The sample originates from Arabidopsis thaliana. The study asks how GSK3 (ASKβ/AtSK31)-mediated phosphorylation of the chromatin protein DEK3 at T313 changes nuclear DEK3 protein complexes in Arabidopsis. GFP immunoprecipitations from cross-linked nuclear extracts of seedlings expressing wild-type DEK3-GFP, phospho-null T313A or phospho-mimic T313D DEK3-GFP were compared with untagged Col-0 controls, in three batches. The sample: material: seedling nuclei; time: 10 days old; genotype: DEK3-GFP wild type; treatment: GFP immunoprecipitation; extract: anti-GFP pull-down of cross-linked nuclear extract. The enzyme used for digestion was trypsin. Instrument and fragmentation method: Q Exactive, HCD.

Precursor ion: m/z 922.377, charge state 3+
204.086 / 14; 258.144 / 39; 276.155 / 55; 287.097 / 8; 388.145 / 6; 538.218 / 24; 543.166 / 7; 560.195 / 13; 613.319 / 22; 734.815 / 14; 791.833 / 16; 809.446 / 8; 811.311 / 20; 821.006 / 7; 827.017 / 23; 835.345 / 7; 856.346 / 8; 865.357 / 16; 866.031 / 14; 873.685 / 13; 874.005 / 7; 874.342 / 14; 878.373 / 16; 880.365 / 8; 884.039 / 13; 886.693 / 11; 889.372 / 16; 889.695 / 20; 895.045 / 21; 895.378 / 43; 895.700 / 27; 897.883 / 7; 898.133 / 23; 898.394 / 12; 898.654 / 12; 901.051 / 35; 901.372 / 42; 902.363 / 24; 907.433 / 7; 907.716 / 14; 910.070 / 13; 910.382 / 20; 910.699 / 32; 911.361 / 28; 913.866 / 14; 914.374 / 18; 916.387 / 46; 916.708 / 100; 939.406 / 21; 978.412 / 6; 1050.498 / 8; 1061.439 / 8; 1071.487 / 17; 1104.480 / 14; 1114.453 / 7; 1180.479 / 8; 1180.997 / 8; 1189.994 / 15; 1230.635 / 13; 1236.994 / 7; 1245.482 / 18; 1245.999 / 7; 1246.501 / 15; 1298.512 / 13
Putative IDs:
#1 DGNTGDIKEEGTLVDEDKGTDM[Oxidation]DEK with a calcium ion in place of two protons (+37.947 Da) (unlocalised) - 40%
Precursor neutral mass: 2764.109 Da
Peak assignments: precursor-17^3 (916.71); y2 (276.16); precursor-18^3 (916.39); y2-18 (258.14); y4 (538.22); y22^3 (827.02); y8 (939.41); y7 (811.31); b23^2 (1245.48); b17^2+i (914.37); b15^2 (791.83); b17^2 (913.87); y11 (1298.51); b6 (560.20); y24^3 (884.04); y21-18^2 (1180.48); b16^2 (856.35); b3 (287.10); y21-17^2 (1181.00); b21^2 (1114.45); b6-17 (543.17); b23-17^2 (1236.99); b4 (388.15)